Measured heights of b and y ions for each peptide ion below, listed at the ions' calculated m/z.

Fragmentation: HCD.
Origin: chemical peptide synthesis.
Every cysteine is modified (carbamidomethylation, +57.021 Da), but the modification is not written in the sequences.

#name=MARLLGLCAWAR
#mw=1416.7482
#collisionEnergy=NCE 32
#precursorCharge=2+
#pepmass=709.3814
Peak m/z & Rel. Int. & Annotation \\
175.119 & 931 & y1 \\
203.085 & 122 & b2 \\
246.156 & 127 & y2 \\
359.186 & 358 & b3 \\
432.235 & 92 & y3 \\
458.249 & 87 & b8(2+) \\
585.354 & 115 & b5 \\
586.807 & 117 & b10(2+) \\
608.343 & 127 & y10(2+) \\
642.376 & 86 & b6 \\
663.303 & 212 & y5 \\
755.460 & 222 & b7 \\
776.387 & 94 & y6 \\
833.409 & 1000 & y7 \\
915.490 & 171 & b8 \\
946.493 & 695 & y8 \\
986.527 & 505 & b9 \\
1059.577 & 854 & y9 \\
1172.607 & 286 & b10 \\
1215.678 & 246 & y10 \\
1243.644 & 311 & b11 \\

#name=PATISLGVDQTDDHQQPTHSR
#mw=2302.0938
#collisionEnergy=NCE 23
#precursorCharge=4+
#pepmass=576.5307
Peak m/z & Rel. Int. & Annotation \\
169.097 & 244 & b2 \\
175.119 & 39 & y1 \\
262.151 & 25 & y2 \\
270.145 & 149 & b3 \\
299.159 & 68 & y5(2+) \\
330.834 & 36 & y8(3+) \\
369.176 & 35 & y9(3+) \\
383.229 & 152 & b4 \\
399.210 & 59 & y3 \\
427.217 & 24 & y7(2+) \\
441.201 & 45 & y11(3+) \\
470.261 & 188 & b5 \\
483.887 & 144 & y12(3+) \\
495.747 & 113 & y8(2+) \\
500.258 & 50 & y4 \\
522.229 & 593 & y13(3+) \\
553.260 & 158 & y9(2+) \\
555.252 & 285 & y14(3+) \\
574.259 & 455 & y15(3+) \\
583.345 & 117 & b6 \\
597.310 & 234 & y5 \\
610.774 & 363 & y10(2+) \\
611.954 & 141 & y16(3+) \\
640.366 & 504 & b7 \\
640.965 & 185 & y17(3+) \\
661.298 & 734 & y11(2+) \\
678.659 & 62 & y18(3+) \\
710.335 & 33 & b20(3+) \\
712.342 & 116 & y19(3+) \\
725.327 & 342 & y12(2+) \\
725.844 & 250 & b14(2+) \\
736.021 & 65 & y20(3+) \\
739.435 & 77 & b8 \\
782.840 & 1000 & y13(2+) \\
832.375 & 131 & y14(2+) \\
854.462 & 53 & b9 \\
860.885 & 300 & y15(2+) \\
917.427 & 54 & y16(2+) \\
960.943 & 164 & y17(2+) \\
990.486 & 27 & y8 \\

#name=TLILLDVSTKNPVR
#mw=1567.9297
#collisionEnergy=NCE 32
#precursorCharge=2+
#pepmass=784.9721
Peak m/z & Rel. Int. & Annotation \\
175.119 & 170 & y1 \\
215.139 & 1000 & b2 \\
274.187 & 12 & y2 \\
328.223 & 785 & b3 \\
371.240 & 137 & y3 \\
401.233 & 21 & y7(2+) \\
441.307 & 252 & b4 \\
450.767 & 41 & y8(2+) \\
485.283 & 138 & y4 \\
508.280 & 62 & y9(2+) \\
554.391 & 43 & b5 \\
564.822 & 184 & y10(2+) \\
613.378 & 77 & y5 \\
621.364 & 295 & y11(2+) \\
669.418 & 64 & b6 \\
677.906 & 258 & y12(2+) \\
714.426 & 151 & y6 \\
734.448 & 28 & y13(2+) \\
768.487 & 16 & b7 \\
801.458 & 573 & y7 \\
900.526 & 450 & y8 \\
1015.553 & 921 & y9 \\
1128.637 & 750 & y10 \\
1198.704 & 30 & b11 \\
1241.721 & 524 & y11 \\
1354.805 & 177 & y12 \\

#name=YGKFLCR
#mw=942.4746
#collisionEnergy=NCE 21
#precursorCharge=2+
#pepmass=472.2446
Peak m/z & Rel. Int. & Annotation \\
175.119 & 85 & y1 \\
221.092 & 86 & b2 \\
335.150 & 122 & y2 \\
349.187 & 231 & b3 \\
362.202 & 911 & y5(2+) \\
390.713 & 655 & y6(2+) \\
448.234 & 379 & y3 \\
496.255 & 203 & b4 \\
595.302 & 1000 & y4 \\
609.340 & 55 & b5 \\
723.397 & 112 & y5 \\
769.370 & 41 & b6 \\
780.419 & 168 & y6 \\

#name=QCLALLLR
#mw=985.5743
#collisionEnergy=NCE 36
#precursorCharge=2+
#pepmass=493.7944
Peak m/z & Rel. Int. & Annotation \\
175.119 & 471 & y1 \\
257.689 & 3 & y4(2+) \\
288.203 & 198 & y2 \\
289.096 & 90 & b2 \\
401.287 & 381 & y3 \\
402.181 & 25 & b3 \\
514.371 & 596 & y4 \\
585.408 & 1000 & y5 \\
698.492 & 801 & y6 \\
858.523 & 145 & y7 \\